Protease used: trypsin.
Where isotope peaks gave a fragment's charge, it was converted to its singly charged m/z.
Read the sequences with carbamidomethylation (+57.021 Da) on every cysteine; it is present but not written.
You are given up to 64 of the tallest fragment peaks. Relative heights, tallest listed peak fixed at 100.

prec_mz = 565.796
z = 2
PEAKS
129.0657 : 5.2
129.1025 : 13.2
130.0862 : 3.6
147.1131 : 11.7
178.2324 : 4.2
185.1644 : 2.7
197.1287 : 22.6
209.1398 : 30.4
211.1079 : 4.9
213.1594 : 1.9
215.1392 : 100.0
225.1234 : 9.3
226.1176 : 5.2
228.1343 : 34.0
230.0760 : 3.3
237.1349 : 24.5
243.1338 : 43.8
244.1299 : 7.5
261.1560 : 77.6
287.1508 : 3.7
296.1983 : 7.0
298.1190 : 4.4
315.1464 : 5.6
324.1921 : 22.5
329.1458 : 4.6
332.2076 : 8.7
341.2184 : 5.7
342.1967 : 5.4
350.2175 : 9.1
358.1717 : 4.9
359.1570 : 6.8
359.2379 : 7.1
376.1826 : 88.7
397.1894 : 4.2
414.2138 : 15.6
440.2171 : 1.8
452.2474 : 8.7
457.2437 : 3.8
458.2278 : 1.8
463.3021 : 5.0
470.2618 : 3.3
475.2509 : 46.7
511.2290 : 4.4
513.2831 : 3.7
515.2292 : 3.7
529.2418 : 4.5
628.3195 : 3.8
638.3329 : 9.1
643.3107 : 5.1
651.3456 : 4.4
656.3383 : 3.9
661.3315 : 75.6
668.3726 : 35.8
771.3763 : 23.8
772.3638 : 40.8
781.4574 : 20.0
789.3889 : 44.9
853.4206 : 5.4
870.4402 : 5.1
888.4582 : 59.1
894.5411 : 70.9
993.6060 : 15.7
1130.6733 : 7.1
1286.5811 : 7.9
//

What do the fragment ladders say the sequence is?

Converting the precursor at m/z 565.796 (2+) to neutral mass gives 1129.577 Da.

From a start of water plus a proton (19.018), the y ions read from the C-terminal end:
y1 147.1131: +128.0953 = K
y2 261.1560: +114.0429 = N
y3 376.1826: +115.0266 = possibly D
y4 475.2509: +99.0683 = V
y5 661.3315: +186.0806 = W
y6 789.3889: +128.0574 = Q
y7 888.4582: +99.0693 = V
Step from the final y ion to the whole peptide (MH+): 242.13 = a gap that may be E + L/I, or K + N (this step gives no order)

With a proton (1.007) as the starting point, the b ladder from the N-terminus reads:
b2 243.1338: +242.1265 = a gap that may be E + L/I, or K + N (this step gives no order)
b4 470.2618: +227.1280 = a gap that may be A + R, or L/I + N, or Q + V (this step gives no order)
b5 656.3383: +186.0765 = W
b7 870.4402: +214.1019 = a gap that may be D + V (this step gives no order)
Last b ion to whole peptide (MH+, less water): 242.13 = a gap that may be E + L/I, or K + N (this step gives no order)

Putting the steps together: (242.1265 Da)VQWV(115.0266 Da)NK. This is not a full sequence.

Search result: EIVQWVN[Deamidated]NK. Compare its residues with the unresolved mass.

242.1265: EI, 242.127 by calculation
115.0266: N[Deamidated], 115.027 by calculation
Total: 1129.577 Da calculated, 1129.577 Da from the precursor.

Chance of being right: 98%
Peaks accounted for: 147.1131 y1+, 261.1560 y2+, 376.1826 y3+, 475.2509 y4+, 661.3315 y5+, 789.3889 y6+, 888.4582 y7+, 243.1338 b2+, 470.2618 b4+, 656.3383 b5+, 870.4402 b7+, 129.1025 y1-H2O+, 130.0862 y1-NH3+, 244.1299 y2-NH3+, 358.1717 y3-H2O+, 359.1570 y3-NH3+, 457.2437 y4-H2O+, 458.2278 y4-NH3+, 772.3638 y6-NH3+, 225.1234 b2-H2O+, 324.1921 b3-H2O+, 452.2474 b4-H2O+, 638.3329 b5-H2O+, 215.1392 a2+, 185.1644 int(IV-CO), 213.1594 int(IV), 228.1343 int(VQ), 230.0760 int(N[Deamidated]N), 287.1508 int(QW-CO), 315.1464 int(QW), 329.1458 int(VN[Deamidated]N), 341.2184 int(IVQ), 414.2138 int(VQW), 513.2831 int(VQWV), 529.2418 int(QWVN[Deamidated])